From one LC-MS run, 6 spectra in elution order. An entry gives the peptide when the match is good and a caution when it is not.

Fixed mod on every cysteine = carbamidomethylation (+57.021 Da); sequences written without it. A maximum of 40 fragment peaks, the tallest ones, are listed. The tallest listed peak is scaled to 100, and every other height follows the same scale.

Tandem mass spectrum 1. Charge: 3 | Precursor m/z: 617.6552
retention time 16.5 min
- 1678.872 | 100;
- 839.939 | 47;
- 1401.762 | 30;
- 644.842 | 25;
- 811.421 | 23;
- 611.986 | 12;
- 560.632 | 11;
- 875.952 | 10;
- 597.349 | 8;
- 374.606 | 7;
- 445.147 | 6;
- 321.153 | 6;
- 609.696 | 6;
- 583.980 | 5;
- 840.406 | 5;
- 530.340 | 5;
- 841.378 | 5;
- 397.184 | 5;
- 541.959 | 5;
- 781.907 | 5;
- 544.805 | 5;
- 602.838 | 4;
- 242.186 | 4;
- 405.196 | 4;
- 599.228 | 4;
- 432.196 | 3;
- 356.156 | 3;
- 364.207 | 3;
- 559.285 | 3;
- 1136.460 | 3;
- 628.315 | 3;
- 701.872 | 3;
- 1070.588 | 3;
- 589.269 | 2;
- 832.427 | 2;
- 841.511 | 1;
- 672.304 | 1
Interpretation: TAGGYISNASRNENIKR
ID confidence: good, 90%
Monoisotopic mass: 1849.9395 Da
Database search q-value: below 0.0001
Ions assigned:
m/z 242.186: int. IK
m/z 530.340: y4
m/z 611.986: prec-NH3 3+
m/z 644.842: y11 2+
m/z 811.421: y14 2+
m/z 839.939: y15 2+
m/z 1401.762: y12
m/z 1678.872: y15

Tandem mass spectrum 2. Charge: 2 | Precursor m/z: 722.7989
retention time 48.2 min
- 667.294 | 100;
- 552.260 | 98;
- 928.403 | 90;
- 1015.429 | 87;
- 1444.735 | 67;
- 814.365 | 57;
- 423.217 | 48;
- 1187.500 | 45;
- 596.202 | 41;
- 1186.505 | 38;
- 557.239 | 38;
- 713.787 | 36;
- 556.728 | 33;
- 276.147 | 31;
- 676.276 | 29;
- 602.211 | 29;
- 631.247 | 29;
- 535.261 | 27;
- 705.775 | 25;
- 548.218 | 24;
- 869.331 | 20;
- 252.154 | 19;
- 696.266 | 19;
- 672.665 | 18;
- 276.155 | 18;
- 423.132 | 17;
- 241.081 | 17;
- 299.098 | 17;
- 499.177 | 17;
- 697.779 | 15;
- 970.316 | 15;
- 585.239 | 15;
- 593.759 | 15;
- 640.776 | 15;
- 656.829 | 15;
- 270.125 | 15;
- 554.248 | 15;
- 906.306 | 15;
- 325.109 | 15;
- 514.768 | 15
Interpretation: [+42.0106]-SEGNSNFDEFEK
ID confidence: firm, 99%
Monoisotopic mass: 1443.5790 Da
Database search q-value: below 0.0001
Protein match: Uncharacterized protein (SAMN05444388_101399, A0A1M6R1M9)
Protein positions: 2-13
Ions assigned:
m/z 241.081: b2-H2O
m/z 276.155: y2
m/z 423.217: y3
m/z 499.177: b5-H2O
m/z 552.260: y4
m/z 556.728: y9-NH3 2+
m/z 585.239: y10-NH3 2+
m/z 593.759: y10 2+
m/z 667.294: y5
m/z 713.787: prec-H2O 2+
m/z 814.365: y6
m/z 928.403: y7
m/z 1015.429: y8
m/z 1186.505: y10
m/z 1187.500: y10 isotope

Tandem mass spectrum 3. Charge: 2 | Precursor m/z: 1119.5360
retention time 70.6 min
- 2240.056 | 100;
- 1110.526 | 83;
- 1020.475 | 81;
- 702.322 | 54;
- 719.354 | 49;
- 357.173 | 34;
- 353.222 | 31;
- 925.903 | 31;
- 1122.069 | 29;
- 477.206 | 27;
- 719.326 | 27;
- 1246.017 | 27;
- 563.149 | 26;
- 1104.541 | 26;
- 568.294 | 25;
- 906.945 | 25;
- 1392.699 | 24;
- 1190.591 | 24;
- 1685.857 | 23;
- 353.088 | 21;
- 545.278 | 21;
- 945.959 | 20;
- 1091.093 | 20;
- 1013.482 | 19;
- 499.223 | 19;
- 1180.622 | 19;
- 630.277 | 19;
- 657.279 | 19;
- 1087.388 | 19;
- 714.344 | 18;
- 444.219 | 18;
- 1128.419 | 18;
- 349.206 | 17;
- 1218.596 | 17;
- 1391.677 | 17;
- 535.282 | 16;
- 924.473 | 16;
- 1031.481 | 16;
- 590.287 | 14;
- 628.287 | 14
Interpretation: EINSQFESIGLGGANGEWTTK
ID confidence: good, 90%
Monoisotopic mass: 2237.0600 Da
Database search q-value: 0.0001
Protein match: Uncharacterized protein (SAMN05444388_103183, A0A1M5KRD3)
Protein positions: 138-158
Ions assigned:
m/z 349.206: y3
m/z 357.173: b3
m/z 477.206: int. NSQF
m/z 535.282: y4
m/z 702.322: b6-NH3
m/z 719.326: b6
m/z 1020.475: y10
m/z 1031.481: b9-NH3
m/z 1110.526: prec-H2O 2+
m/z 1190.591: y12
m/z 1218.596: b11

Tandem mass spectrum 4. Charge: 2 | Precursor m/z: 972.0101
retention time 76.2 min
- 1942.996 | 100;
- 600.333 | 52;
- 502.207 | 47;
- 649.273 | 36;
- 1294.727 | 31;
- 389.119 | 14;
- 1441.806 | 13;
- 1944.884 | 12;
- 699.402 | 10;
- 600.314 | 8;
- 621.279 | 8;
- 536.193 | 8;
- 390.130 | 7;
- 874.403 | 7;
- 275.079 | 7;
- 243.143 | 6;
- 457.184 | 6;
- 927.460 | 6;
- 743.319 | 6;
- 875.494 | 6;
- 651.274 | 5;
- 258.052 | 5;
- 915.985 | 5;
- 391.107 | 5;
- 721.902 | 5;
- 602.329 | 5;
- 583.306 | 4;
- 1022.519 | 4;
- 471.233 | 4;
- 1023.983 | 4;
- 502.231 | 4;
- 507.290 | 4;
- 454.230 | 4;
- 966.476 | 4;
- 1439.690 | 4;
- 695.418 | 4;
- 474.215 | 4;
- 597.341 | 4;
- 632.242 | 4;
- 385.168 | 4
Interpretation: NCNIFPGAVISAVPQDLK
ID confidence: good, 90%
Monoisotopic mass: 1941.9982 Da
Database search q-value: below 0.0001
Ions assigned:
m/z 258.052: b2-NH3
m/z 275.079: b2
m/z 389.119: b3
m/z 454.230: int. PQDL
m/z 502.207: b4
m/z 583.306: y5-NH3
m/z 600.333: y5
m/z 621.279: a5
m/z 632.242: b5-NH3
m/z 649.273: b5
m/z 699.402: y6
m/z 1294.727: y13
m/z 1441.806: y14
m/z 1942.996: prec

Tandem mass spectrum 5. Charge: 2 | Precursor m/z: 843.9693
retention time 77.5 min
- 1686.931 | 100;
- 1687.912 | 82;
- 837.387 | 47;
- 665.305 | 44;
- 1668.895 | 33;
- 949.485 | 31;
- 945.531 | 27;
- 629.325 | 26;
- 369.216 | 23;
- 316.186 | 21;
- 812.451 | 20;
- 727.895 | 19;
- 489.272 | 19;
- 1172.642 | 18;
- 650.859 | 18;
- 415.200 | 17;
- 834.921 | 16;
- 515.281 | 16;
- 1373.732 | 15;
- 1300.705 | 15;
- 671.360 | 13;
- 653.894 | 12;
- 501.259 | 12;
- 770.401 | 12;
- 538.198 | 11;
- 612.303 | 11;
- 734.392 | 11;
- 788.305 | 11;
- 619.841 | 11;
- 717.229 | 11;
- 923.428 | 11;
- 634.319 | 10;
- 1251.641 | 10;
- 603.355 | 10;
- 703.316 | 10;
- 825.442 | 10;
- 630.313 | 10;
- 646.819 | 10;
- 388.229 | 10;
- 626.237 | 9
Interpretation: TITAQNITEILNLDK
ID confidence: good, 90%
Monoisotopic mass: 1685.9200 Da
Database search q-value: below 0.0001
Protein match: GCN5-related N-acetyltransferase (Fjoh_2015, A5FIB9)
Protein positions: 47-61
Ions assigned:
m/z 316.186: b3
m/z 369.216: b4-H2O
m/z 489.272: y4
m/z 515.281: b5
m/z 612.303: b6-NH3
m/z 629.325: b6
m/z 650.859: y11 2+
m/z 727.895: y13-H2O 2+
m/z 825.442: b8-H2O
m/z 945.531: y8
m/z 1172.642: y10
m/z 1300.705: y11
m/z 1686.931: prec

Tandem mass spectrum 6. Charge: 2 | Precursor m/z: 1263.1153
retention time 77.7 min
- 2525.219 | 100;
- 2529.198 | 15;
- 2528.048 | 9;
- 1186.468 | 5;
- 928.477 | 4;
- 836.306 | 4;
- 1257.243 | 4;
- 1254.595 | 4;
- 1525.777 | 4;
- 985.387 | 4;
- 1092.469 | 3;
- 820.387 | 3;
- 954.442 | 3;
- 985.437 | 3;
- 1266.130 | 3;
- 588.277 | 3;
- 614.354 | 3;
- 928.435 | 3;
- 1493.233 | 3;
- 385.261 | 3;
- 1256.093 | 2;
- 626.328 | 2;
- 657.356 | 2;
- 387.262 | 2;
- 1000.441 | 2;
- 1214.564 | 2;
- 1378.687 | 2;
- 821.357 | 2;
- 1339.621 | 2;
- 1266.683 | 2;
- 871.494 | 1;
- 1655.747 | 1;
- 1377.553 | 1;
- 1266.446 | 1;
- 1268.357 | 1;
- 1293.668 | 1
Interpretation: LGNNQFYYFSSYLGGAETGAPLR
ID confidence: tentative, 60%
Ions assigned:
m/z 385.261: y3
m/z 614.354: y6
m/z 928.477: y10
m/z 1000.441: b8
m/z 1254.595: prec-NH3 2+
m/z 1378.687: y14
m/z 1525.777: y15

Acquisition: Sample: Flavobacterium johnsoniae. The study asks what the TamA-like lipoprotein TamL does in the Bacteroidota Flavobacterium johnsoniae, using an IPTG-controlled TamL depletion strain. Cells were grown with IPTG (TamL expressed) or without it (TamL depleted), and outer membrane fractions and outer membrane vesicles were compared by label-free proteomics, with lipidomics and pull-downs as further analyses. Experimental condition: medium: CYE medium. Enzymatic digestion was performed using trypsin. Which instrument? timsTOF Pro.